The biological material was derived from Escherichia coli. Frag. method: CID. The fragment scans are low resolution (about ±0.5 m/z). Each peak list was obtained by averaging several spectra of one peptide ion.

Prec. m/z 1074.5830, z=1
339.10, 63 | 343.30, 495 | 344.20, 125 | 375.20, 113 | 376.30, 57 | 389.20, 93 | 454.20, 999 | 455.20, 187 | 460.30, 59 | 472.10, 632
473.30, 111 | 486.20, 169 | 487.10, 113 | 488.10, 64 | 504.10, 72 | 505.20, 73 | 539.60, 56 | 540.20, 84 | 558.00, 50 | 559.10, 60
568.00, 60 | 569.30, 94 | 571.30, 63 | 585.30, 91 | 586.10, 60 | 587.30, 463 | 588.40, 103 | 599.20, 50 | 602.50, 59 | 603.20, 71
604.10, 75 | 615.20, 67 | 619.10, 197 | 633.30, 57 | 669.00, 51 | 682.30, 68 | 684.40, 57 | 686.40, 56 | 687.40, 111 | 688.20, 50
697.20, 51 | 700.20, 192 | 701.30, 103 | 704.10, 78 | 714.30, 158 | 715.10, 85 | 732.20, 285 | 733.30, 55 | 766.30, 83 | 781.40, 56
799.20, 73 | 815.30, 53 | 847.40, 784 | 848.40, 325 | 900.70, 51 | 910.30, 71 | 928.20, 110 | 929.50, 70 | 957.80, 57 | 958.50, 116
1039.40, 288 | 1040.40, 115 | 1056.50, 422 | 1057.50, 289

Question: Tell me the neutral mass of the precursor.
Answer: Neutral mass: 1073.576 Da; formula: (m/z − 1.00728) × 1.

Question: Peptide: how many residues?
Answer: Residues: 9.

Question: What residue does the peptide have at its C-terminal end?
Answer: Lysine (K)

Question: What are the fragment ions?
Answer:
y3 343.30
b3 375.20
y4-H2O 454.20
y4-H2O iso1 455.20
y4 472.10
y4 iso1 473.30
y5-H2O 569.30
b5-H2O 585.30
y5 587.30
y5 iso1 588.40
y6 700.20
y6 iso1 701.30
b6-H2O 714.30
b6 732.20
b6 iso1 733.30
y7 847.40
y7 iso1 848.40
b8 928.20
precursor-H2O 1056.50

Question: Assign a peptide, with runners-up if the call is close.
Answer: VQFIDEPVK (prob. 99%)

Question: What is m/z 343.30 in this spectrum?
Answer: The ion y3 accounts for m/z 343.30: the last 3 residues (PVK), charge 1+.

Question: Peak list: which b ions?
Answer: b3, b6 and b8.

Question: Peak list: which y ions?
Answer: y3, y4, y5, y6 and y7.